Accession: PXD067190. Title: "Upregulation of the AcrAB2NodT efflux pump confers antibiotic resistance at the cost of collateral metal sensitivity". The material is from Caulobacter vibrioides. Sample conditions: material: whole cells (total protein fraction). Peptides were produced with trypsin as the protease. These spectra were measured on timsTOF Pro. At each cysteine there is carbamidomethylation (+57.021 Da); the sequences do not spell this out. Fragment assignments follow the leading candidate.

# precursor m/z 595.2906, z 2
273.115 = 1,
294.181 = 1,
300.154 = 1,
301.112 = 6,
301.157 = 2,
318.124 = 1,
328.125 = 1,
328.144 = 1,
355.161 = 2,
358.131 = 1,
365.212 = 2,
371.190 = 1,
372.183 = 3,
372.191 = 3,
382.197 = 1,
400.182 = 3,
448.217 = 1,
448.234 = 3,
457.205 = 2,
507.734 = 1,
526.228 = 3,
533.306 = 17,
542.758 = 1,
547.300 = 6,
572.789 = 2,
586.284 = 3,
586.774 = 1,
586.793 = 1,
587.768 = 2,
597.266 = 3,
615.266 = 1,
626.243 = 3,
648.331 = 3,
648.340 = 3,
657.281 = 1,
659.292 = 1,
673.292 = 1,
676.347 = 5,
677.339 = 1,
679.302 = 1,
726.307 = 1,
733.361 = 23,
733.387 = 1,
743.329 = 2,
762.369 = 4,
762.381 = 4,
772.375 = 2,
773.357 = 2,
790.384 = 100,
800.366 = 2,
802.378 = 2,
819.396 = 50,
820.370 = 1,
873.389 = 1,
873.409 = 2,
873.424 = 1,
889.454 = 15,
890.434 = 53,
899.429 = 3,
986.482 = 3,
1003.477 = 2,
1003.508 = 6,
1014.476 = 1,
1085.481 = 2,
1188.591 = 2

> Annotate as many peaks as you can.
{"y3 +LCR": 448.234, "y4 +V": 547.300, "y5 +E": 676.347, "y6 +G": 733.361, "y7 +G": 790.384, "y8 +V": 889.454, "y9 +N": 1003.508, "b3 +DAN": 301.112, "b4 +V": 400.182, "b5 +G": 457.205, "y2-NH3": 318.124, "y7-H2O": 772.375, "y7-NH3": 773.357, "y9-NH3": 986.482, "b7-NH3": 626.243, "a3": 273.115, "precursor-H2O^2": 586.284, "precursor-NH3^2": 586.774}

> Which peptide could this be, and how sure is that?
DANVGGEVLCR (confidence 90%)